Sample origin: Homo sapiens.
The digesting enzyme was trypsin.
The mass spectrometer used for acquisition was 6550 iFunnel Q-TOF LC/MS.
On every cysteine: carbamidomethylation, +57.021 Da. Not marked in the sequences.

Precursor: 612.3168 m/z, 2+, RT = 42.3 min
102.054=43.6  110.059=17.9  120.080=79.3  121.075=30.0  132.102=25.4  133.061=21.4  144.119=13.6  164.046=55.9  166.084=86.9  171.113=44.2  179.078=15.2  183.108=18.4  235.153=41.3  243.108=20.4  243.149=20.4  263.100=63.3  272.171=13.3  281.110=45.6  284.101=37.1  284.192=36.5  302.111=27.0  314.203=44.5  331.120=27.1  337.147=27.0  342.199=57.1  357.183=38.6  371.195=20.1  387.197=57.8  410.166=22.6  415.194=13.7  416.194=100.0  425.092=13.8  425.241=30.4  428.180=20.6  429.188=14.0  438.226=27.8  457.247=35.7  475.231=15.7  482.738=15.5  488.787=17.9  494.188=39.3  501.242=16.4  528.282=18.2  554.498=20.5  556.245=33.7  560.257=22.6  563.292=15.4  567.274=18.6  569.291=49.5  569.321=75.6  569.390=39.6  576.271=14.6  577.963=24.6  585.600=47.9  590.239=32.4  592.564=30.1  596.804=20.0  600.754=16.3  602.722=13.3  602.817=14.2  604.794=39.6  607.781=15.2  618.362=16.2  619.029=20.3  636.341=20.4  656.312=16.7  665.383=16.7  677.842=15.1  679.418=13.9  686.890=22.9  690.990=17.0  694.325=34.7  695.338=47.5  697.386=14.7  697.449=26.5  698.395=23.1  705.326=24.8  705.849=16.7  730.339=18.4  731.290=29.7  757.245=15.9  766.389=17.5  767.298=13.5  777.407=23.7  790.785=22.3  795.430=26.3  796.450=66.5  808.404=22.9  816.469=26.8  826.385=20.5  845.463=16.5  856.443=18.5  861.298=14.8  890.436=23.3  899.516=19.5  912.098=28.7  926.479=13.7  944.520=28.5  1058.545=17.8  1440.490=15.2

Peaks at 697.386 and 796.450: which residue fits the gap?
The residue matching the gap of 99.064 is valine (V), residue mass 99.068.

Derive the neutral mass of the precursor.
First m/z − 1.00728, then × 2: 1222.619 Da.

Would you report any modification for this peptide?
No reportable modification.

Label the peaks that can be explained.
y1 166.084 | y2 281.110 | y3 428.180 | b3 342.199 | b5 569.321 | b6 697.386 | b7 796.450 | b9 1058.545 | y2-H2O 263.100 | y3-H2O 410.166 | b4-H2O 438.226 | b8-NH3 926.479 | a3 314.203 | imm E 102.054 | imm F 120.080

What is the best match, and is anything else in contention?
#1 IVENIQVFDF [very high]